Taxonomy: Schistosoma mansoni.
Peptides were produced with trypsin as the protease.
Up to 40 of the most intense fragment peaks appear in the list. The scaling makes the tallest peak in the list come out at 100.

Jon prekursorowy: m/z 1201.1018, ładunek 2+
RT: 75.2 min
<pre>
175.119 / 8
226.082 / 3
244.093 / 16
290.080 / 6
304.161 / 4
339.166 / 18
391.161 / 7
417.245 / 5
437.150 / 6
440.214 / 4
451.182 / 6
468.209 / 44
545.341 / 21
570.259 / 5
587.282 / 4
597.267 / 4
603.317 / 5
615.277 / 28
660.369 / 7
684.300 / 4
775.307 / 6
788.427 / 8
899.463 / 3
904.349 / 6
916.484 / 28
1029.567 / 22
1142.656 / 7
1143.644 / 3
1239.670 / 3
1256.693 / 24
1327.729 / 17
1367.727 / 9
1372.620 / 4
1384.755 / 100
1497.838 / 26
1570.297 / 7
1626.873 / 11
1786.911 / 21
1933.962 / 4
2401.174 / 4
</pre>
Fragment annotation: y1 +R (175.119); y2 +E (304.161); y3 +L (417.245); y4 +K (545.341); y5 +D (660.369); y6 +Q (788.427); y7 +Q (916.484); y8 +I (1029.567); y9 +L (1142.656); y10 +N (1256.693); y11 +A (1327.729); y12 +G (1384.755); y13 +I (1497.838); y14 +E (1626.873); y15 +C[+57.0215] (1786.911); b3 +[-17.0265]-QLN (339.166); b4 +E (468.209); b5 +F (615.277); b6 +C[+57.0215] (775.307); b7 +E (904.349); b12 (1372.620); y7-NH3 (899.463); y10-NH3 (1239.670); y12-NH3 (1367.727); b4-NH3 (451.182); b5-H2O (597.267); a4 (440.214); a5 (587.282); parent (2401.174); NE-H2O internal (226.082); NE internal (244.093); C[+57.0215]E internal (290.080); NEF internal (391.161); EFC[+57.0215] internal (437.150)
Putative peptide: [-17.0265]-QLNEFC[+57.0215]EIGANLIQQDKLER, 90%
Formula: C103H165N29O35S | Calculated mass: 2400.1744 Da | Cleavages seen: 17 of 19 | Measured neutral mass: 2400.189 Da | Residues the ladder does not order: Q1-N3